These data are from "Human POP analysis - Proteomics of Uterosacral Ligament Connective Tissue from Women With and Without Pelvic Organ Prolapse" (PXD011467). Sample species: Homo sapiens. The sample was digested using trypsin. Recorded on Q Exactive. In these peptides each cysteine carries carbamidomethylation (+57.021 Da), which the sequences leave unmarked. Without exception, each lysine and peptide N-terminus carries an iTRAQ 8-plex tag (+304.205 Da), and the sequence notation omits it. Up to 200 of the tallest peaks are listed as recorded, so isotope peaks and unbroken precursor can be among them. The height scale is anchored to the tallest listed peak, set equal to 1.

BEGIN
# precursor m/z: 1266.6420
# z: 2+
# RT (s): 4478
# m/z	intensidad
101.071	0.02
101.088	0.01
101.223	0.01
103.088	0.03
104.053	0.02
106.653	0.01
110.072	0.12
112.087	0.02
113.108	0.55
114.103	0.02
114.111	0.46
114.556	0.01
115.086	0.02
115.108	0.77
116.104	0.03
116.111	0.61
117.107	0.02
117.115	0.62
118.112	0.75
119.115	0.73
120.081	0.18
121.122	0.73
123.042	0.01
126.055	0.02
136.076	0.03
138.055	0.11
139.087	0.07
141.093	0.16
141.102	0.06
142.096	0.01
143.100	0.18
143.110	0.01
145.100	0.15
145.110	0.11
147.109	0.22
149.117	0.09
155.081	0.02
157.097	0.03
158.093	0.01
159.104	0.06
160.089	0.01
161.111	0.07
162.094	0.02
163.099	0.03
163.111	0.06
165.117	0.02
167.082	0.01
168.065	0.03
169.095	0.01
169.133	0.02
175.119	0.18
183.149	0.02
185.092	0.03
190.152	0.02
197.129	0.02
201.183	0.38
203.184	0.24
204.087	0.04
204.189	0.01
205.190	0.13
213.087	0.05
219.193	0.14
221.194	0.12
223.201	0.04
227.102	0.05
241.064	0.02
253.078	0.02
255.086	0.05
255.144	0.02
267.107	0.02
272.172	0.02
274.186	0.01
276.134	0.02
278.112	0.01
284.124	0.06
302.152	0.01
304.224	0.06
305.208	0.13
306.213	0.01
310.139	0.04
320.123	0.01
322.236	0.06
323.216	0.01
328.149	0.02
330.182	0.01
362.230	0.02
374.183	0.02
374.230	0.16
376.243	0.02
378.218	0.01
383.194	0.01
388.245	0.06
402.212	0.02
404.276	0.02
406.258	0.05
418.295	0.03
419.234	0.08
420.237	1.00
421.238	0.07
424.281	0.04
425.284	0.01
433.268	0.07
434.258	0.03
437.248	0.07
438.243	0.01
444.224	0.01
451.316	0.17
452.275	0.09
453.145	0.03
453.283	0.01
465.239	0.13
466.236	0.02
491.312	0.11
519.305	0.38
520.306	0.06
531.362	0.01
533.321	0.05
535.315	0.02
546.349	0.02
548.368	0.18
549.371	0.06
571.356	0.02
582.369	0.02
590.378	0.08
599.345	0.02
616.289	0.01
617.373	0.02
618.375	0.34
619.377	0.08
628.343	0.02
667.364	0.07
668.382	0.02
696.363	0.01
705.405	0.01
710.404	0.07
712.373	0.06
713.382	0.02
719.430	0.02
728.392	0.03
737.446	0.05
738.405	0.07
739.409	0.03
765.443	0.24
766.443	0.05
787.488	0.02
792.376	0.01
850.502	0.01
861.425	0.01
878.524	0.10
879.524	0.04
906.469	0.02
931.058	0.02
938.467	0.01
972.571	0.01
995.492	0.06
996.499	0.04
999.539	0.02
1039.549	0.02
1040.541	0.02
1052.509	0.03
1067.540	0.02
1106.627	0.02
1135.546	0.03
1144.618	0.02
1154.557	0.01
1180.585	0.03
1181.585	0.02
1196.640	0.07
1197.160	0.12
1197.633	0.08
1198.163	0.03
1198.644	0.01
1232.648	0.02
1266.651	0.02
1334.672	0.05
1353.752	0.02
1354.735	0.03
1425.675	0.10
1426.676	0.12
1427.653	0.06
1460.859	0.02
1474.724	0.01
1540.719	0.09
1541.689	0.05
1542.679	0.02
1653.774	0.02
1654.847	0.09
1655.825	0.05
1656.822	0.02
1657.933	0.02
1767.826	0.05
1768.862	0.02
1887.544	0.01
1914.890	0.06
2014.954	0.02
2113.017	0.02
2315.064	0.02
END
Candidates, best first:
1. DVVFLIDGSQ(+0.98)SAGPEFQYVR: 0.75
2. DVVFLIDGSQSAGPEFQYVR via the M+1 peak: 0.15
Species: Homo sapiens
Fragment assignments under the best match:
ion	m/z
y1+	175.119
y2+	274.186
y3+	437.248
y5+	712.373
y7+	938.467
y8+	995.492
y14+	1541.689
y16+	1767.826
y17+	1914.890
b1+	420.237
b2+	519.305
b3+	618.375
b4+	765.443
b5+	878.524
b7+	1106.627
y1-NH3+	158.093
y10-H2O+	1135.546
a2+	491.312
a3+	590.378
a4+	737.446
p++	1266.651
internal GPE	284.124
Imm-Q	101.071
Imm-R-NH3	112.087
Imm-Y	136.076
reporter ion	113.108
reporter ion	114.103
reporter ion	114.111
reporter ion	115.108
reporter ion	116.104
reporter ion	116.111
reporter ion	117.107
reporter ion	117.115
reporter ion	118.112
reporter ion	119.115
reporter ion	121.122
b1+ iso1	421.238
b2+ iso1	520.306
b3+ iso1	619.377
y5+ iso1	713.382
b4+ iso1	766.443
b5+ iso1	879.524
y8+ iso1	996.499
y14+ iso1	1542.679